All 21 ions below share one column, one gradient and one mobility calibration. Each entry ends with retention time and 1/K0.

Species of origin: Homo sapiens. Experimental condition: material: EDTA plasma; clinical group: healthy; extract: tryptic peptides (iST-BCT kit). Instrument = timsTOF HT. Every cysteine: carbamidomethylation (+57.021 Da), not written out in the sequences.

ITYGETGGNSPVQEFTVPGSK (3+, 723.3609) RT 47.4 min; 1/K0 = 0.925
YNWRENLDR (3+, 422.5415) RT 28.0 min; 1/K0 = 0.713
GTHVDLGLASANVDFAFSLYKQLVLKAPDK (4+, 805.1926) RT 52.0 min; 1/K0 = 1.061
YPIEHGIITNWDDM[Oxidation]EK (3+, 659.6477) RT 45.3 min; 1/K0 = 0.882
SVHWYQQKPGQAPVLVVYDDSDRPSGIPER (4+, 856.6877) RT 46.9 min; 1/K0 = 1.072
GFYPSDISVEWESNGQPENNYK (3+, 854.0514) RT 49.8 min; 1/K0 = 0.967
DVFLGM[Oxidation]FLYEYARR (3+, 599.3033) RT 51.7 min; 1/K0 = 0.855
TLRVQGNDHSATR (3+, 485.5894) RT 6.7 min; 1/K0 = 0.799
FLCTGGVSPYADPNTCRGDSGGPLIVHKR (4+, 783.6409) RT 43.0 min; 1/K0 = 1.029
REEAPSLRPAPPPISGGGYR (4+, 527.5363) RT 36.5 min; 1/K0 = 0.880
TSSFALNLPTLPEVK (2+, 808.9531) RT 51.5 min; 1/K0 = 1.076
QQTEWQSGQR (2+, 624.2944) RT 10.4 min; 1/K0 = 0.911
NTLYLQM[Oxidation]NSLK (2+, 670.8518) RT 37.0 min; 1/K0 = 0.980
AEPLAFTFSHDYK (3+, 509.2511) RT 47.1 min; 1/K0 = 0.839
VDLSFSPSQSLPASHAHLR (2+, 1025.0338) RT 45.6 min; 1/K0 = 1.203
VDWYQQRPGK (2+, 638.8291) RT 23.7 min; 1/K0 = 0.928
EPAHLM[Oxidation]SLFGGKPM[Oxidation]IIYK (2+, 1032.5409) RT 47.2 min; 1/K0 = 1.243
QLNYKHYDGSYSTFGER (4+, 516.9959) RT 31.0 min; 1/K0 = 0.827
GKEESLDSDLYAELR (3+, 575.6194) RT 46.5 min; 1/K0 = 0.864
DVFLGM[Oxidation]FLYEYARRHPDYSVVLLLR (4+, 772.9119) RT 51.9 min; 1/K0 = 0.990
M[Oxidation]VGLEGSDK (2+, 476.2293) RT 12.4 min; 1/K0 = 0.772